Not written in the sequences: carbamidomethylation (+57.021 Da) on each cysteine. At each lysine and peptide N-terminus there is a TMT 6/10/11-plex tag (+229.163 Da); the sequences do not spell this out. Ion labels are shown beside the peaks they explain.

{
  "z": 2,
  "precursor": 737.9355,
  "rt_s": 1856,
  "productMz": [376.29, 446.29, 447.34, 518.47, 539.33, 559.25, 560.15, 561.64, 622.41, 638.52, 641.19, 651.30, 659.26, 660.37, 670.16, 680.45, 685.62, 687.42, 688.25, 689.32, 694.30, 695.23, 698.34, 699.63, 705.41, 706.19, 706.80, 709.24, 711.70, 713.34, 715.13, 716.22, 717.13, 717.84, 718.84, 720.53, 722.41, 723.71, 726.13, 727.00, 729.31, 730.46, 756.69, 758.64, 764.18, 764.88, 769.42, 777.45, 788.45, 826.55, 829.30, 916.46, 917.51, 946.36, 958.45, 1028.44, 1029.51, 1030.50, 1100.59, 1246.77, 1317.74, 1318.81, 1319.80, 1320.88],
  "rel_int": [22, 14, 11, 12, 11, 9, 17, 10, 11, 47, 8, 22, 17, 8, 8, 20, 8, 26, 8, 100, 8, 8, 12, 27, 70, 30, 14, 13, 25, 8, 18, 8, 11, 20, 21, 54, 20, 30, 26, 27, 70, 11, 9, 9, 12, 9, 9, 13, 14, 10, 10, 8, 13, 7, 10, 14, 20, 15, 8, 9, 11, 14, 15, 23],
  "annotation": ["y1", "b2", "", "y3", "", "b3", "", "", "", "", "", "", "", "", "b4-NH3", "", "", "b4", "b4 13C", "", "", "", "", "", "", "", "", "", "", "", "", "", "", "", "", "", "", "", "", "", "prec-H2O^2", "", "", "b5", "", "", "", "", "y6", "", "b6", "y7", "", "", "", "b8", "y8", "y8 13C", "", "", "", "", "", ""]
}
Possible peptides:
#1 SELQAAQAAK (99%)
Molecular formula: C58[13C]8H113N15[15N]2O20 | Monoisotopic mass: 1473.8557 Da | Mass error: +0.5 ppm | Explained intensity: 22% | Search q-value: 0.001 | Source protein: Pericentrin (Pcnt, P48725) | Position in protein: 1515-1524 | Protein's organism: Mus musculus

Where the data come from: Sample source (organism): Mus musculus. Recorded for this sample: strain: embryonic stem cells; material: cells; extract: CAPTURE2.0 biotin pull-down (biotinylated dCas9 with MIR-targeting sgRNAs). Digest: trypsin. Tandem mass spectra were obtained on Orbitrap Eclipse by means of CID fragmentation. Expect fragment mass errors of up to 0.5 m/z.